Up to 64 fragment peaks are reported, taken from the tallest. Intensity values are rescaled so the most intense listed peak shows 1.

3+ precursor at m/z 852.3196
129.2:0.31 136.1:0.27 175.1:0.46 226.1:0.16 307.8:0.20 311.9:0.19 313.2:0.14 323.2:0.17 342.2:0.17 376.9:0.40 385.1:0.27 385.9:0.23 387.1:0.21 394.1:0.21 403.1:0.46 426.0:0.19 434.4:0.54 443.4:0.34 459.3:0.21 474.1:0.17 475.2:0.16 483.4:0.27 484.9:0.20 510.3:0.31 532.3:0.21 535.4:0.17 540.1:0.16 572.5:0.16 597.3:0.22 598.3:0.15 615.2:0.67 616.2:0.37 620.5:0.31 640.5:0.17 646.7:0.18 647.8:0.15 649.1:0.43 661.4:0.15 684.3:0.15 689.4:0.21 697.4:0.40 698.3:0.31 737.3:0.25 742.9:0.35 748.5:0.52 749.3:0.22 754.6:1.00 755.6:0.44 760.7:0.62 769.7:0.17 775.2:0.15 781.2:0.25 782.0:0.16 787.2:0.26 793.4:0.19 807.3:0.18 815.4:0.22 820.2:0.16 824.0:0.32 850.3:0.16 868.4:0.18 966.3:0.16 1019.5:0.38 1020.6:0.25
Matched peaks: y1 +R = 175.1, y3 +LD = 403.1, y5 +PD = 615.2, y8 +PSS(+79.97) = 966.3, b5++ = 307.8, b6 +S(+79.97) = 781.2, b10++ = 661.4, b17++ = 1019.5, y3-H2O = 385.1, y6-H3PO4 = 684.3, y8-H3PO4 = 868.4, b6-H3PO4++ = 342.2, b7-H3PO4 = 850.3, a1 = 129.2, b8-H3PO4++ or y9-H3PO4++ = 483.4, b8++ or y9++ = 532.3, b6 13C = 782.0
Candidates, best first: {"RTEARS(+79.97)S(+79.97)DEENGPPSS(+79.97)PDLDR": 0.35, "RTEARSS(+79.97)DEENGPPS(+79.97)S(+79.97)PDLDR": 0.15, "RT(+79.97)EARSS(+79.97)DEENGPPSS(+79.97)PDLDR": 0.15, "RTEARS(+79.97)S(+79.97)DEENGPPS(+79.97)SPDLDR": 0.15}
The site of the modification is ambiguous.

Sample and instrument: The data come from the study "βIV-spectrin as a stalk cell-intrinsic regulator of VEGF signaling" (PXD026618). Sample species: Mus musculus. Sample details: material: endothelial cells; extract: phosphopeptide enrichment, TiO2. Recorded on Orbitrap Fusion Lumos. The fragment scans are low resolution (about ±0.5 m/z).